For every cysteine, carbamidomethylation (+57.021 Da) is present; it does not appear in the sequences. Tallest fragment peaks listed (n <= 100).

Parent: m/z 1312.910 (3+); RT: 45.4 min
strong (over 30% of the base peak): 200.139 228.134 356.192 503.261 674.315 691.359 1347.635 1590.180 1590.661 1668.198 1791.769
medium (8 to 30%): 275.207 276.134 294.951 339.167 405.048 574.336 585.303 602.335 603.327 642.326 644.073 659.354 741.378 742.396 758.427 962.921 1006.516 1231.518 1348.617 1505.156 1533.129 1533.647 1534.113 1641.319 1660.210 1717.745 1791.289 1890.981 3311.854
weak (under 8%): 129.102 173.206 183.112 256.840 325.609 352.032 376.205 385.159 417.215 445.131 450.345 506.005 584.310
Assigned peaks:
356.192,b3
503.261,b4
1668.198,y32++
200.139,a2
1347.635,y12
674.315,y12++
228.134,b2
691.359,y6
1590.180,y30++
585.303,b5-NH3
1717.745,y33++
602.335,b5
1006.516,y9
1533.129,y29++
339.167,b3-NH3
1791.289,y34++
758.427,b7
275.207,y2
642.326,b6-NH3
659.354,b6
574.336,a5
276.134,QF internal
584.310,b5-H2O
129.102,y1-H2O
Sequence: NLQFVGVNGGYETTSSEETSGEDSTPEDLSDSEAEKK - 90%
Modifications: none
Calculated monoisotopic mass: 3935.7192 Da
Matched intensity: 67%
Bond coverage: 11 of 36
Protein: KN motif and ankyrin repeat domain-containing protein 4 (KANK4, Q5T7N3)
Protein's organism: Homo sapiens
Neutral mass: 3935.708 Da
Order not fixed by the main ion series: N1-L2, G9-T25, P26-D28, L29-D31, S32-E35

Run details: Source species: Homo sapiens. Digestion was done with trypsin. How were the ions fragmented? By HCD.